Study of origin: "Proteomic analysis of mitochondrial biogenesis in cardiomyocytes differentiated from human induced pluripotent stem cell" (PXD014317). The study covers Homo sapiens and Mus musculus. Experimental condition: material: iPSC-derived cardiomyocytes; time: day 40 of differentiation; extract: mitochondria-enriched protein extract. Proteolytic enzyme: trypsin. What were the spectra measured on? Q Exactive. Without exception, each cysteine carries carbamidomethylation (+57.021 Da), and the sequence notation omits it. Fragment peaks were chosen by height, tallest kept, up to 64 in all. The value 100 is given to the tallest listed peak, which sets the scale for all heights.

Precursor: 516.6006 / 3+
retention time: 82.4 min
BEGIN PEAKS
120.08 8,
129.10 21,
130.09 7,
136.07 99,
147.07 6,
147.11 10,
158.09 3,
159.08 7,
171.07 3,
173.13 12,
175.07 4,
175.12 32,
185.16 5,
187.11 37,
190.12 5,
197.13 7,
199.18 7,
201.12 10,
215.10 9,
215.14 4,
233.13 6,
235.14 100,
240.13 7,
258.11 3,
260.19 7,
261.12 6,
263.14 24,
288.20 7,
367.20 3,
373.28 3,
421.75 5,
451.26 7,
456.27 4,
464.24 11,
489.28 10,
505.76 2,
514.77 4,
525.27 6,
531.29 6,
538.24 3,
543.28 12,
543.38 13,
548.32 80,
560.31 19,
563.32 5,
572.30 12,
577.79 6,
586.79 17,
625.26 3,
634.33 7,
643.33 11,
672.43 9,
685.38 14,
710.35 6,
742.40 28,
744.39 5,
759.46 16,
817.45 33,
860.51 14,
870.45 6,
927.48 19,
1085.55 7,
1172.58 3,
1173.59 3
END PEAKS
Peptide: YVLSGTGQGHPYIR (confident, 99%)
Calculated monoisotopic mass: 1546.7892 Da
Precursor error: -6.0 ppm
Intensity explained: 63%
Protein match: Xin actin-binding repeat-containing protein 1 (XIRP1, Q702N8)
Location: 805-818
Species: Homo sapiens
Precursor neutral mass: 1546.780 Da
Order not shown by the fragments: Y1-V2
Peaks accounted for: imm Y (136.07); y1-NH3 (158.09); int. GT (159.08); int. LS-CO (173.13); y1 (175.12); int. LS (201.12); int. PY-CO (233.13); a2 (235.14); int. PY (261.12); b2 (263.14); y2 (288.20); y3 (451.26); y8(2+) (464.24); y9-H2O(2+) (505.76); y9(2+) (514.77); y4-NH3 (531.29); y10(2+) (543.28); y4 (548.32); y11-H2O(2+) (577.79); y11(2+) (586.79); y12-H2O(2+) (634.33); y12(2+) (643.33); y5 (685.38); y6 (742.40); y7 (870.45); y8 (927.48); y10 (1085.55); y11 (1172.58); y11+i (1173.59)